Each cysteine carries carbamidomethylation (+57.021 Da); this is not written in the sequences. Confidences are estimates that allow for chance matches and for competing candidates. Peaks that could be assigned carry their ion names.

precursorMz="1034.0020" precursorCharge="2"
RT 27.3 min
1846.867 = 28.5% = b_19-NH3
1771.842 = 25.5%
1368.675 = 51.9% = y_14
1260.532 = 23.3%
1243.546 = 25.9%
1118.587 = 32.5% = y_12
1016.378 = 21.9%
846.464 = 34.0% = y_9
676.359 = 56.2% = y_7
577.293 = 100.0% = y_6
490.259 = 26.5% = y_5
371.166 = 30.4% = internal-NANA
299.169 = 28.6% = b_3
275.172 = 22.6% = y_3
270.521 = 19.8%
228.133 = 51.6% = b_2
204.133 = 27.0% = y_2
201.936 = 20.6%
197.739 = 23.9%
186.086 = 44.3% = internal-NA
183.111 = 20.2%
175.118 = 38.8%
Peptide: INANANTSYSNAGLVSNTAGK
Conf.: 0.99
Error: -6.5 ppm | Backbone bonds with an ion: 10 of 20 | Source protein: Anaerobic ribonucleoside-triphosphate reductase (Fjoh_4058, A5FCK4) | Residues: 119-139 | Species: Flavobacterium johnsoniae | Order not fixed by the main ion series: I1-N2, N4-T7, S8-Y9, S10-A12, G13-L14, N17-T18, G20-K21

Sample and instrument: Sample organism: Flavobacterium johnsoniae UW101. The sample: strain: UW101; material: soluble fraction; extract: SDS-PAGE gel bands, trypsin digest. The peptides result from digestion with trypsin. Recorded on Orbitrap Fusion Lumos.